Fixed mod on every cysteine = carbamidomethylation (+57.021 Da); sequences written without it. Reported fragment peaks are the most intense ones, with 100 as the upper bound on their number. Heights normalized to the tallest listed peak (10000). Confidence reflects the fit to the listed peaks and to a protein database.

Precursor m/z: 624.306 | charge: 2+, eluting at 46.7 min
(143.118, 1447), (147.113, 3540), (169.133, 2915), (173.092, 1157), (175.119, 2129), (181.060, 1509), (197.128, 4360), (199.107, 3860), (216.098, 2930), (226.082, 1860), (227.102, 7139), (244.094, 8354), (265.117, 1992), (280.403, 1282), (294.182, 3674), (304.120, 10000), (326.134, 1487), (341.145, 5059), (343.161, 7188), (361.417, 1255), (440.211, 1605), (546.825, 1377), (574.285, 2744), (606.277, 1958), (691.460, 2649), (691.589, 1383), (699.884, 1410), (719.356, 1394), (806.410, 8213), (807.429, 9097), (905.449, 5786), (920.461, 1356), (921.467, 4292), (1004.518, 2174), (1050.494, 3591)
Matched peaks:
- y1, 175.119
- y6, 719.356
- y8, 905.449
- y9, 1004.518
- b2, 244.094
- b3, 343.161
- b2-H2O, 226.082
- b3-NH3, 326.134
- a2, 216.098
Candidate: NEVVSLMEGNR (0.99)
Chemical formula: C50H86N16O19S
Intensity explained: 27%
Cleavages seen: 4 of 10

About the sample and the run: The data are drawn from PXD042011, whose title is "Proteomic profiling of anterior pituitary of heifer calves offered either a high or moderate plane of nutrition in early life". Sampled organism(s): Bos taurus. The peptides result from digestion with trypsin. Fragment spectra were generated by HCD and measured on Q Exactive HF.